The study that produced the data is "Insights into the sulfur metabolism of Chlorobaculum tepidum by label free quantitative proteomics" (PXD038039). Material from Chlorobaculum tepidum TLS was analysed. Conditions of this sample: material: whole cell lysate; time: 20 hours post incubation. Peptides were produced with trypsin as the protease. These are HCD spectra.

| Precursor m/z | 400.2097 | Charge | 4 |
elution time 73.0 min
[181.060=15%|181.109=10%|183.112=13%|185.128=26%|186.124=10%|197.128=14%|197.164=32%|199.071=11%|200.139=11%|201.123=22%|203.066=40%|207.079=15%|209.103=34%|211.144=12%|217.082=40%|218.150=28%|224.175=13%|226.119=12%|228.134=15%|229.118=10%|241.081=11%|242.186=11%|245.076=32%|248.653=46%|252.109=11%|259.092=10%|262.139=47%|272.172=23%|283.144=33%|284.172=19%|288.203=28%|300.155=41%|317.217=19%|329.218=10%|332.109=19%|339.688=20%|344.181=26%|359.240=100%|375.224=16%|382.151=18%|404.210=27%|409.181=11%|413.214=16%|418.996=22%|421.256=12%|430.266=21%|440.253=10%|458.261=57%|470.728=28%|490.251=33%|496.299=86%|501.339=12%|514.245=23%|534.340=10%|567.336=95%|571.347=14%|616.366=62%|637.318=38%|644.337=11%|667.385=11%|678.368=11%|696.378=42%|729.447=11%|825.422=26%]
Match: KISELSDEEAHAIR
How sure: 99%
Matched intensity: 59% | Protein match: Small ribosomal subunit protein uS13 (rpsM, Q8KAJ5) | Protein positions: 43-56 | Taxon: Chlorobaculum tepidum | Neutral mass: 1596.810 Da | Order not fixed by the main ion series: K1-I2, I13-R14
Assignments:
| m/z | ion |
|---|---|
| 359.240 | y3 |
| 567.336 | y5 |
| 496.299 | y4 |
| 458.261 | b4 |
| 248.653 | y4^2 |
| 696.378 | y6 |
| 217.082 | int. SE |
| 203.066 | int. SD |
| 209.103 | int. AH |
| 245.076 | int. DE |
| 288.203 | y2 |
| 470.728 | y8^2 |
| 404.210 | y7-H2O^2 |
| 825.422 | y7 |
| 514.245 | y9^2 |
| 201.123 | int. IS |
| 430.266 | a4 |
| 339.688 | y6-H2O^2 |
| 284.172 | y5^2 |
| 332.109 | int. SDE |
| 413.214 | y7^2 |
| 571.347 | b5 |
| 183.112 | int. IS-H2O |
| 224.175 | b2-H2O |
| 678.368 | y6-H2O |
| 242.186 | b2 |
| 199.071 | int. SE-H2O |
| 409.181 | int. EAHA |
| 241.081 | int. EE-H2O |
| 259.092 | int. EE |
| 181.109 | int. AH-CO |
| 329.218 | b3 |
| 440.253 | b4-H2O |
Likely co-fragmented peptide: ALDAIVAK [z=2] - b2 185.128, y2 218.150, b3 300.155, y3 317.217, y5 501.339, y6 616.366, y7 729.447